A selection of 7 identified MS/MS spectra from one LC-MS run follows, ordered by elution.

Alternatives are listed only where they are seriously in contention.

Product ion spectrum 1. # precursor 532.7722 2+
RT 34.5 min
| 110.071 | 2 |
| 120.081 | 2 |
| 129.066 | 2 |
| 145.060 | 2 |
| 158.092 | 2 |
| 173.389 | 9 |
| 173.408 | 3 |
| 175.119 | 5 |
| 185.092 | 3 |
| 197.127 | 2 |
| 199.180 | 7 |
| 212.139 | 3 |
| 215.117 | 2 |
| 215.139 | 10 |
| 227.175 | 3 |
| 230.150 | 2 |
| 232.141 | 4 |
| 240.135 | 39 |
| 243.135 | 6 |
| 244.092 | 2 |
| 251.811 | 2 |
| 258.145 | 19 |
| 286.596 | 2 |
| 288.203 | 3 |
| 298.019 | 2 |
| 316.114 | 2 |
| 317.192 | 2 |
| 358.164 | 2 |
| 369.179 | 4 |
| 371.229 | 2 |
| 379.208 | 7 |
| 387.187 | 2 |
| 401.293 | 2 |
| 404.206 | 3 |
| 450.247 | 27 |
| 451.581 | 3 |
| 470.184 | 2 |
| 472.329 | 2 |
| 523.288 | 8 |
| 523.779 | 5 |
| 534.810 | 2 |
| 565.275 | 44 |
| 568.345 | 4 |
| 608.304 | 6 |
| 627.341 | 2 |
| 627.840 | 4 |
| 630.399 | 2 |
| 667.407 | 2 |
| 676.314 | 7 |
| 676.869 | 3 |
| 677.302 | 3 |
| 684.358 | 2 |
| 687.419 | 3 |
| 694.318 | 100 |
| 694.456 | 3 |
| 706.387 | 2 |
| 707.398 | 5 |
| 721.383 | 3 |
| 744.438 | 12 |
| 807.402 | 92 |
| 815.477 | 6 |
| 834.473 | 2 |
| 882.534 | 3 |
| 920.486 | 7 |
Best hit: GSILEDAFGR
Probability correct: 0.99
Peaks accounted for:
| 110.071 | 2 | [n/a]
| 120.081 | 2 | [immonium F]
| 129.066 | 2 | [n/a]
| 145.060 | 2 | [b2+]
| 158.092 | 2 | [y1-NH3+]
| 173.389 | 9 | [n/a]
| 173.408 | 3 | [n/a]
| 175.119 | 5 | [y1+]
| 185.092 | 3 | [n/a]
| 197.127 | 2 | [n/a]
| 199.180 | 7 | [int IL-CO]
| 212.139 | 3 | [n/a]
| 215.117 | 2 | [y2-NH3+]
| 215.139 | 10 | [int LE-CO]
| 227.175 | 3 | [int IL]
| 230.150 | 2 | [a3+]
| 232.141 | 4 | [y2+]
| 240.135 | 39 | [b3-H2O+]
| 243.135 | 6 | [int LE]
| 244.092 | 2 | [n/a]
| 251.811 | 2 | [n/a]
| 258.145 | 19 | [b3+]
| 286.596 | 2 | [n/a]
| 288.203 | 3 | [n/a]
| 298.019 | 2 | [n/a]
| 316.114 | 2 | [int EDA]
| 317.192 | 2 | [n/a]
| 358.164 | 2 | [int LED]
| 369.179 | 4 | [n/a]
| 371.229 | 2 | [b4+]
| 379.208 | 7 | [y3+]
| 387.187 | 2 | [n/a]
| 401.293 | 2 | [n/a]
| 404.206 | 3 | [y7++]
| 450.247 | 27 | [y4+]
| 451.581 | 3 | [n/a]
| 470.184 | 2 | [n/a]
| 472.329 | 2 | [n/a]
| 523.288 | 8 | [n/a]
| 523.779 | 5 | [n/a]
| 534.810 | 2 | [n/a]
| 565.275 | 44 | [y5+]
| 568.345 | 4 | [n/a]
| 608.304 | 6 | [n/a]
| 627.341 | 2 | [n/a]
| 627.840 | 4 | [n/a]
| 630.399 | 2 | [n/a]
| 667.407 | 2 | [n/a]
| 676.314 | 7 | [y6-H2O+]
| 676.869 | 3 | [n/a]
| 677.302 | 3 | [n/a]
| 684.358 | 2 | [n/a]
| 687.419 | 3 | [n/a]
| 694.318 | 100 | [y6+]
| 694.456 | 3 | [n/a]
| 706.387 | 2 | [n/a]
| 707.398 | 5 | [n/a]
| 721.383 | 3 | [n/a]
| 744.438 | 12 | [n/a]
| 807.402 | 92 | [y7+]
| 815.477 | 6 | [n/a]
| 834.473 | 2 | [n/a]
| 882.534 | 3 | [n/a]
| 920.486 | 7 | [y8+]
Likely interfering peptide: AAIEEGIVAGGGTALLR (3+), giving y2+ 288.203, y4+ 472.329, y6+ 630.399, b7+ 684.358, y7+ 687.419, y8+ 744.438, y9+ 815.477

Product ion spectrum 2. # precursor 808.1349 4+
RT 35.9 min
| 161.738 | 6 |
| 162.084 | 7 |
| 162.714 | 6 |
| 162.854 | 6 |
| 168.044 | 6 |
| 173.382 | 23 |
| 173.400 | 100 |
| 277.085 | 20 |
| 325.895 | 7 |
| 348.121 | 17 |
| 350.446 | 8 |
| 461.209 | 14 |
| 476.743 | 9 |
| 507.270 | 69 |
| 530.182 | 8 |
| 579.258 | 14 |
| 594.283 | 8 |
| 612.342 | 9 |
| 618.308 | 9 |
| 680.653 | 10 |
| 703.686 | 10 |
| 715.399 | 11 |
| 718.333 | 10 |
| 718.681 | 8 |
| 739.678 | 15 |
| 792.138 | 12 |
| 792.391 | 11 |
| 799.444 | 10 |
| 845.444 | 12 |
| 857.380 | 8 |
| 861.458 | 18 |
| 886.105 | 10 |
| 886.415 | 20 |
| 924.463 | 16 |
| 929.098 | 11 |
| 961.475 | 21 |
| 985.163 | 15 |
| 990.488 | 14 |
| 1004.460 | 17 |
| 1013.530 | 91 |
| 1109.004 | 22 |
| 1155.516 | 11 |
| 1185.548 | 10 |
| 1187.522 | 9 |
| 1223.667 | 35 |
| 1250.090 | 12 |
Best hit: M(+15.99)EAIIWDEGMGDKFHTEPIPANLEAAAEK
Probability correct: 0.90
Peaks accounted for:
| 161.738 | 6 | [n/a]
| 162.084 | 7 | [n/a]
| 162.714 | 6 | [n/a]
| 162.854 | 6 | [n/a]
| 168.044 | 6 | [n/a]
| 173.382 | 23 | [n/a]
| 173.400 | 100 | [n/a]
| 277.085 | 20 | [b2+]
| 325.895 | 7 | [n/a]
| 348.121 | 17 | [b3+]
| 350.446 | 8 | [n/a]
| 461.209 | 14 | [b4+]
| 476.743 | 9 | [n/a]
| 507.270 | 69 | [y10++]
| 530.182 | 8 | [n/a]
| 579.258 | 14 | [n/a]
| 594.283 | 8 | [n/a]
| 612.342 | 9 | [y12++]
| 618.308 | 9 | [y6+]
| 680.653 | 10 | [n/a]
| 703.686 | 10 | [n/a]
| 715.399 | 11 | [n/a]
| 718.333 | 10 | [n/a]
| 718.681 | 8 | [n/a]
| 739.678 | 15 | [b19+++]
| 792.138 | 12 | [parent-CH4SO++++]
| 792.391 | 11 | [parent-CH4SO++++ isotope]
| 799.444 | 10 | [n/a]
| 845.444 | 12 | [y8+]
| 857.380 | 8 | [b7-H2O+]
| 861.458 | 18 | [n/a]
| 886.105 | 10 | [n/a]
| 886.415 | 20 | [n/a]
| 924.463 | 16 | [n/a]
| 929.098 | 11 | [n/a]
| 961.475 | 21 | [y26+++]
| 985.163 | 15 | [y27+++]
| 990.488 | 14 | [n/a]
| 1004.460 | 17 | [n/a]
| 1013.530 | 91 | [y10+]
| 1109.004 | 22 | [b19++]
| 1155.516 | 11 | [n/a]
| 1185.548 | 10 | [n/a]
| 1187.522 | 9 | [n/a]
| 1223.667 | 35 | [y12+]
| 1250.090 | 12 | [b22++]

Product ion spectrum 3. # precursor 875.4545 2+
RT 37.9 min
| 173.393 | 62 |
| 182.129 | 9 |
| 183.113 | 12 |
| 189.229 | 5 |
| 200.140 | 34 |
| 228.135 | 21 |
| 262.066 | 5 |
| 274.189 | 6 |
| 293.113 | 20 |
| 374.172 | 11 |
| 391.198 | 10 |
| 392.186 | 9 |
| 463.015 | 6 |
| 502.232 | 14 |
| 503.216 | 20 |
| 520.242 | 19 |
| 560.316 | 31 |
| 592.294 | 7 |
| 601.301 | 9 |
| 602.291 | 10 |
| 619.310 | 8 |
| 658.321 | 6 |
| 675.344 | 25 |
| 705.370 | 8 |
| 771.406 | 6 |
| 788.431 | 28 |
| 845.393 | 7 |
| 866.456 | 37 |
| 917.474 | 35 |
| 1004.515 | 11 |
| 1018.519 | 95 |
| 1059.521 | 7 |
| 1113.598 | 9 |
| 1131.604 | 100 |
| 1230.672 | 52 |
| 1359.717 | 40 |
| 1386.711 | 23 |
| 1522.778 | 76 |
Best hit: QVYEVLTELDQGSLR
Probability correct: 0.99
Peaks accounted for:
| 173.393 | 62 | [n/a]
| 182.129 | 9 | [n/a]
| 183.113 | 12 | [n/a]
| 189.229 | 5 | [n/a]
| 200.140 | 34 | [a2+]
| 228.135 | 21 | [b2+]
| 262.066 | 5 | [n/a]
| 274.189 | 6 | [n/a]
| 293.113 | 20 | [int YE]
| 374.172 | 11 | [b3-NH3+]
| 391.198 | 10 | [b3+]
| 392.186 | 9 | [int VYE]
| 463.015 | 6 | [n/a]
| 502.232 | 14 | [b4-H2O+]
| 503.216 | 20 | [b4-NH3+]
| 520.242 | 19 | [b4+]
| 560.316 | 31 | [y5+]
| 592.294 | 7 | [n/a]
| 601.301 | 9 | [b5-H2O+]
| 602.291 | 10 | [n/a]
| 619.310 | 8 | [b5+]
| 658.321 | 6 | [y6-NH3+]
| 675.344 | 25 | [y6+]
| 705.370 | 8 | [n/a]
| 771.406 | 6 | [y7-NH3+]
| 788.431 | 28 | [y7+]
| 845.393 | 7 | [n/a]
| 866.456 | 37 | [parent-H2O++]
| 917.474 | 35 | [y8+]
| 1004.515 | 11 | [n/a]
| 1018.519 | 95 | [y9+]
| 1059.521 | 7 | [n/a]
| 1113.598 | 9 | [y10-H2O+]
| 1131.604 | 100 | [y10+]
| 1230.672 | 52 | [y11+]
| 1359.717 | 40 | [y12+]
| 1386.711 | 23 | [n/a]
| 1522.778 | 76 | [y13+]

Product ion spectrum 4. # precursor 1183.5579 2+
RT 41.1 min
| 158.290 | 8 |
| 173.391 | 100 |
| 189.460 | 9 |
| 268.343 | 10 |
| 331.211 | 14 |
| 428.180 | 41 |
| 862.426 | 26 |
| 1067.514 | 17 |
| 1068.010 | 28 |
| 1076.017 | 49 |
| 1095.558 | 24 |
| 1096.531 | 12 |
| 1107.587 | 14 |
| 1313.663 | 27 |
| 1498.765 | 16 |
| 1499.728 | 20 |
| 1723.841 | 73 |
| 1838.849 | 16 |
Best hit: TNPNTDPQGQAFYEMVELGVR
Probability correct: 0.90
Peaks accounted for:
| 158.290 | 8 | [n/a]
| 173.391 | 100 | [n/a]
| 189.460 | 9 | [n/a]
| 268.343 | 10 | [n/a]
| 331.211 | 14 | [y3+]
| 428.180 | 41 | [int PNTD]
| 862.426 | 26 | [y15++]
| 1067.514 | 17 | [y19-NH3++]
| 1068.010 | 28 | [y19-NH3++ isotope]
| 1076.017 | 49 | [y19++]
| 1095.558 | 24 | [y9+]
| 1096.531 | 12 | [n/a]
| 1107.587 | 14 | [n/a]
| 1313.663 | 27 | [y11+]
| 1498.765 | 16 | [y13+]
| 1499.728 | 20 | [n/a]
| 1723.841 | 73 | [y15+]
| 1838.849 | 16 | [y16+]

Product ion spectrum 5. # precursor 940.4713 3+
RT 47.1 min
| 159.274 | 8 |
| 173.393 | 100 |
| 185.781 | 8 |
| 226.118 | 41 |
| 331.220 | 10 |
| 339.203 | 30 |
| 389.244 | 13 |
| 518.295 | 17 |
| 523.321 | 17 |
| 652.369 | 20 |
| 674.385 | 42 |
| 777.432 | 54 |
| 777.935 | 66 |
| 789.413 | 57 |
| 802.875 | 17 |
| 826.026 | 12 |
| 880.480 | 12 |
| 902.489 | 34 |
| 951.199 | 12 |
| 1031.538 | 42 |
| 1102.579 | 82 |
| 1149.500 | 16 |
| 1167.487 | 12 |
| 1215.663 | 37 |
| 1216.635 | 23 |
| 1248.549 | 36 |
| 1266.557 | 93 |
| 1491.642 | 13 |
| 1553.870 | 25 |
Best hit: GSGISSDM(+15.99)ESTVVPQLLAEIDGVETLR
Probability correct: 0.90
Peaks accounted for:
| 159.274 | 8 | [n/a]
| 173.393 | 100 | [n/a]
| 185.781 | 8 | [n/a]
| 226.118 | 41 | [int PQ]
| 331.220 | 10 | [n/a]
| 339.203 | 30 | [int PQL]
| 389.244 | 13 | [n/a]
| 518.295 | 17 | [y4+]
| 523.321 | 17 | [n/a]
| 652.369 | 20 | [int PQLLAE]
| 674.385 | 42 | [y6+]
| 777.432 | 54 | [y14++]
| 777.935 | 66 | [y14++ isotope]
| 789.413 | 57 | [y7+]
| 802.875 | 17 | [n/a]
| 826.026 | 12 | [n/a]
| 880.480 | 12 | [n/a]
| 902.489 | 34 | [y8+]
| 951.199 | 12 | [n/a]
| 1031.538 | 42 | [y9+]
| 1102.579 | 82 | [y10+]
| 1149.500 | 16 | [n/a]
| 1167.487 | 12 | [b12+]
| 1215.663 | 37 | [y11+]
| 1216.635 | 23 | [n/a]
| 1248.549 | 36 | [b13-H2O+]
| 1266.557 | 93 | [b13+]
| 1491.642 | 13 | [n/a]
| 1553.870 | 25 | [y14+]

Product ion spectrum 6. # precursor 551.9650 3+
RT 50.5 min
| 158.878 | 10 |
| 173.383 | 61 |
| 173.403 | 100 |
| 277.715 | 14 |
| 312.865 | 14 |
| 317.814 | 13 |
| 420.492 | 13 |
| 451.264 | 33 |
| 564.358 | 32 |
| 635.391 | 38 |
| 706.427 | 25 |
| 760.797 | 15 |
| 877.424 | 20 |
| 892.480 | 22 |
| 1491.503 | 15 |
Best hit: WLFAPFDAAAILYR
Probability correct: 0.90
Peaks accounted for:
| 158.878 | 10 | [n/a]
| 173.383 | 61 | [n/a]
| 173.403 | 100 | [n/a]
| 277.715 | 14 | [n/a]
| 312.865 | 14 | [n/a]
| 317.814 | 13 | [n/a]
| 420.492 | 13 | [n/a]
| 451.264 | 33 | [y3+]
| 564.358 | 32 | [y4+]
| 635.391 | 38 | [y5+]
| 706.427 | 25 | [y6+]
| 760.797 | 15 | [n/a]
| 877.424 | 20 | [b7+]
| 892.480 | 22 | [y8+]
| 1491.503 | 15 | [n/a]

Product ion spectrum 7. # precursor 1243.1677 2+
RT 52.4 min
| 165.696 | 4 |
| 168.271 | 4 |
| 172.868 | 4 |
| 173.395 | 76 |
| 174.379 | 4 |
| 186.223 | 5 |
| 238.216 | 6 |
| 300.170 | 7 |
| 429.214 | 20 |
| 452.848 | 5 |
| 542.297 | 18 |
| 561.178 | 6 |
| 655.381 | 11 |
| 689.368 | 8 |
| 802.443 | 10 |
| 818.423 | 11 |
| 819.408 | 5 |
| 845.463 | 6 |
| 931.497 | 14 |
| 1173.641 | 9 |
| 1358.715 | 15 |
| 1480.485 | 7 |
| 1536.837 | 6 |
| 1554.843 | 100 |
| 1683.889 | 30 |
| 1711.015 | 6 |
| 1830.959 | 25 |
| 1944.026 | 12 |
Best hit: IWELLFEPVNANTLGLMAQAVR
Probability correct: 0.90
Peaks accounted for:
| 165.696 | 4 | [n/a]
| 168.271 | 4 | [n/a]
| 172.868 | 4 | [n/a]
| 173.395 | 76 | [n/a]
| 174.379 | 4 | [n/a]
| 186.223 | 5 | [n/a]
| 238.216 | 6 | [n/a]
| 300.170 | 7 | [b2+]
| 429.214 | 20 | [b3+]
| 452.848 | 5 | [n/a]
| 542.297 | 18 | [b4+]
| 561.178 | 6 | [n/a]
| 655.381 | 11 | [b5+]
| 689.368 | 8 | [n/a]
| 802.443 | 10 | [b6+]
| 818.423 | 11 | [n/a]
| 819.408 | 5 | [n/a]
| 845.463 | 6 | [y8+]
| 931.497 | 14 | [b7+]
| 1173.641 | 9 | [y11+]
| 1358.715 | 15 | [y13+]
| 1480.485 | 7 | [n/a]
| 1536.837 | 6 | [y15-H2O+]
| 1554.843 | 100 | [y15+]
| 1683.889 | 30 | [y16+]
| 1711.015 | 6 | [n/a]
| 1830.959 | 25 | [y17+]
| 1944.026 | 12 | [y18+]

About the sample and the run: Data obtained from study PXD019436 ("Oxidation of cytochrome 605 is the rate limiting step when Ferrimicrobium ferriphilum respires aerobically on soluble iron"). The sample was prepared from Ferrimicrobium acidiphilum DSM 19497. Sample details: run type: fraction series; strain: DSM 19497; material: cells; fraction: basic reverse phase fraction 09. Cleaved with trypsin. The instrument in this experiment was Orbitrap Fusion; ions were fragmented by HCD.